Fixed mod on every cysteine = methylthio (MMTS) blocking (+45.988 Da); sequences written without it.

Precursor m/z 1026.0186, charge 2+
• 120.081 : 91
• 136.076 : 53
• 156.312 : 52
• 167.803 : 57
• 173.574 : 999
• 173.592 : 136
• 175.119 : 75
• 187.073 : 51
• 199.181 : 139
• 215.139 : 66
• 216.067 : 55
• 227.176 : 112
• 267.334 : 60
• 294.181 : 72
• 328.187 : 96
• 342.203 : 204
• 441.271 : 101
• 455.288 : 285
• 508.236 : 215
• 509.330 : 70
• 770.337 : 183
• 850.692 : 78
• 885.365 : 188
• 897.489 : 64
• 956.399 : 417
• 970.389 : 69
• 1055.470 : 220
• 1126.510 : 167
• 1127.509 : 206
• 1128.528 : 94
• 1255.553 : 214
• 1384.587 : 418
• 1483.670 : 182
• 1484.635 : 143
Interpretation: ILLDLVEEAVADFDACIR (0.98)
Share of listed intensity explained: 63%; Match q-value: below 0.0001
Peak identities: 120.081 imm. F; 175.119 y1+; 187.073 internal AD; 199.181 a2+; 227.176 b2+; 328.187 internal DLV; 342.203 internal LLD; 441.271 internal LDLV; 455.288 b4+; 508.236 y4+; 770.337 y6+; 885.365 y7+; 956.399 y8+; 1055.470 y9+; 1126.510 y10+; 1127.509 y10+ M+1; 1255.553 y11+; 1384.587 y12+; 1483.670 y13+

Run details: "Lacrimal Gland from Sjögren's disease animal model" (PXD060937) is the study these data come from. The sample was sourced from Mus musculus. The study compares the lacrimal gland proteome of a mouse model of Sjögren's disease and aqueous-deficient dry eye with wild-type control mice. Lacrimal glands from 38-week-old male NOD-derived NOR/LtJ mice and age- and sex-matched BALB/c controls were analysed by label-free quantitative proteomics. Enzyme: trypsin. Instrument: Orbitrap Fusion ETD, HCD.